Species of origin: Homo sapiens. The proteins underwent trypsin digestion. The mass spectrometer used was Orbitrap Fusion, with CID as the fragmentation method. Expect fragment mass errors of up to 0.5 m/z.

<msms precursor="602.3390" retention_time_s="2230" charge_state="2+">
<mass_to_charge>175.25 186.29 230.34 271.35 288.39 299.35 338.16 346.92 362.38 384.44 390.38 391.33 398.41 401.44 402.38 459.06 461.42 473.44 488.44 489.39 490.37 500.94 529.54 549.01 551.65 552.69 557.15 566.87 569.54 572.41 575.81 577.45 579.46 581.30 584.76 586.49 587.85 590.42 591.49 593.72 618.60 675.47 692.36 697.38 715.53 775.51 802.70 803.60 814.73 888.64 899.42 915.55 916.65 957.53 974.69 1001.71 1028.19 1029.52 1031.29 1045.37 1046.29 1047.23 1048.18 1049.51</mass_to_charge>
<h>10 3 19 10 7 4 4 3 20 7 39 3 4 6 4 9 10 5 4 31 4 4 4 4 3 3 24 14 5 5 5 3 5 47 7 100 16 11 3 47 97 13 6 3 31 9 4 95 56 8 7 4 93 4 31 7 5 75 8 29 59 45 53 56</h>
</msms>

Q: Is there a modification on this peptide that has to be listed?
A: Yes, the peptide carries a TMT 6/10/11-plex tag on the N-terminus and carbamidomethylation on C1.

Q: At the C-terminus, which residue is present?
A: Residue: arginine (R).

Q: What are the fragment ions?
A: 175.25 -> y1, 271.35 -> y2-NH3, 288.39 -> y2, 362.38 -> a1, 384.44 -> y3-NH3, 390.38 -> b1, 391.33 -> b1 isotope, 401.44 -> y3, 461.42 -> a2, 489.39 -> b2, 490.37 -> b2 isotope, 529.54 -> y4, 569.54 -> y5-NH3, 586.49 -> y5, 590.42 -> a3, 593.72 -> parent-H2O 2+, 618.60 -> b3, 675.47 -> b4, 715.53 -> y6, 775.51 -> a5, 803.60 -> b5, 814.73 -> y7, 888.64 -> a6, 916.65 -> b6, 1001.71 -> a7

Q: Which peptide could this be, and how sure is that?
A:
  [TMT6plex]-C[Carbamidomethyl]VEGQLLR	99%

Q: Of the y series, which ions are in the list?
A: y1, y2, y3, y4, y5, y6 and y7.

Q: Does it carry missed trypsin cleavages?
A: No missed cleavages.

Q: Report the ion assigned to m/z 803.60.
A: Ion b5 is the peak at m/z 803.60: the first 5 residues (CVEGQ), charge 1+.

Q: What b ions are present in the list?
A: b1, b2, b3, b4, b5 and b6.